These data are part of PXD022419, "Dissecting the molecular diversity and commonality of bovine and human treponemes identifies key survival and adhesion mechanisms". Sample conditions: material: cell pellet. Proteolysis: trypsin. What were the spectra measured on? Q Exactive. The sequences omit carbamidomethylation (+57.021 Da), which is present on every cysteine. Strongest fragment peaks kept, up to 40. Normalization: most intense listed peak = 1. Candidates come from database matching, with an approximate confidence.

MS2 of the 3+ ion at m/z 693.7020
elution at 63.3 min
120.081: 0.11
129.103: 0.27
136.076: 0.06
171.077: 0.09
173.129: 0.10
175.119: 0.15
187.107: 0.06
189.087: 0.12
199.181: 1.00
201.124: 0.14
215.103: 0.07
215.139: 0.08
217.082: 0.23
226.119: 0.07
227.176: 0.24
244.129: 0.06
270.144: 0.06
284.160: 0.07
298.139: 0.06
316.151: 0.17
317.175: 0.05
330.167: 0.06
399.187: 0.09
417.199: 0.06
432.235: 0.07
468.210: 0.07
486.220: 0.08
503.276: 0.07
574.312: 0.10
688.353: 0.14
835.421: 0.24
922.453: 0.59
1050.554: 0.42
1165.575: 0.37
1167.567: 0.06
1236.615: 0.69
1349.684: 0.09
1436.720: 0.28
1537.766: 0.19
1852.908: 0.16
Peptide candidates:
* LITDVTSIADKSFNAAAWR: 0.99
Precursor mass error: +2.2 ppm
Explained intensity: 88%
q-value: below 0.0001
Annotation: 120.081 (F immonium), 171.077 (int(TS-18)), 173.129 (int(VT-28)), 175.119 (y1), 187.107 (int(DV-28)), 189.087 (int(TS)), 199.181 (a2), 201.124 (int(VT)), 215.103 (int(DV)), 215.139 (int(IT)), 217.082 (int(TD)), 227.176 (b2), 244.129 (int(DK)), 298.139 (int(TDV-18)), 316.151 (int(TDV)), 330.167 (int(ITD)), 417.199 (int(TDVT)), 432.235 (y3), 503.276 (y4), 574.312 (y5), 688.353 (y6), 835.421 (y7), 922.453 (y8), 1050.554 (y9), 1165.575 (y10), 1236.615 (y11), 1349.684 (y12), 1436.720 (y13), 1537.766 (y14), 1852.908 (y17)